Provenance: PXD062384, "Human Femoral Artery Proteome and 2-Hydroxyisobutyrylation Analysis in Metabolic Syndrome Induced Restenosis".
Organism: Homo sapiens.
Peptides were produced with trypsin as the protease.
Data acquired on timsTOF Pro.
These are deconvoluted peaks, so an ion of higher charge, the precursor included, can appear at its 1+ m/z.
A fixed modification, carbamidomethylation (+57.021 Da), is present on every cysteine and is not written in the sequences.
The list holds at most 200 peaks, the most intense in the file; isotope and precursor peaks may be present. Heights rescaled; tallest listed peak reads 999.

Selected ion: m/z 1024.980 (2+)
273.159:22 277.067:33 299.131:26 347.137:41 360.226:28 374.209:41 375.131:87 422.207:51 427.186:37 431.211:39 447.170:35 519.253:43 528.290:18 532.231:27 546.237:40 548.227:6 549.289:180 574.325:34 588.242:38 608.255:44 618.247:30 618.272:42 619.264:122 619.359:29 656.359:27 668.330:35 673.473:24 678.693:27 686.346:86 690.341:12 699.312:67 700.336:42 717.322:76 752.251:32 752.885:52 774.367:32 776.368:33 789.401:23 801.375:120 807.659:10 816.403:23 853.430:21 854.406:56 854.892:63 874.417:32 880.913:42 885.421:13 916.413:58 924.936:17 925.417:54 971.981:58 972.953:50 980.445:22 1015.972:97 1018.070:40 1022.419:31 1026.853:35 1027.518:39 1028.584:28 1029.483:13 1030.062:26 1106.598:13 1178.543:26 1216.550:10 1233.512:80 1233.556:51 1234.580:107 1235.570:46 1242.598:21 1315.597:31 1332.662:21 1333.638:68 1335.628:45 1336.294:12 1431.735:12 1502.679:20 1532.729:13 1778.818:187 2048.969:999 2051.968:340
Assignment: SLAACDVVGFDLDHTLCR (confidence 90%)
Explained intensity: 44%; Source protein: 5'-nucleotidase domain-containing protein 1 (NT5DC1, Q5TFE4); Position in protein: 6-23; Organism: Homo sapiens; Observed mass: 2047.945 Da; Peptide ends: one end was not made by the enzyme
Fragment matches: 431.211 is y3-NH3+, 549.289 is y4+, 618.247 is b6+, 668.330 is y5-H2O+, 686.346 is y5+, 699.312 is b7-H2O+, 717.322 is b7+, 801.375 is y6+, 816.403 is b8+, 880.913 is y15-NH3++, 916.413 is y16-NH3++, 924.936 is y16++, 972.953 is y17-NH3++, 1015.972 is parent-H2O++, 1029.483 is y8+, 1216.550 is y10-NH3+, 1233.556 is y10+, 1315.597 is y11-NH3+, 1332.662 is y11+, 1431.735 is y12+, 2048.969 is parent+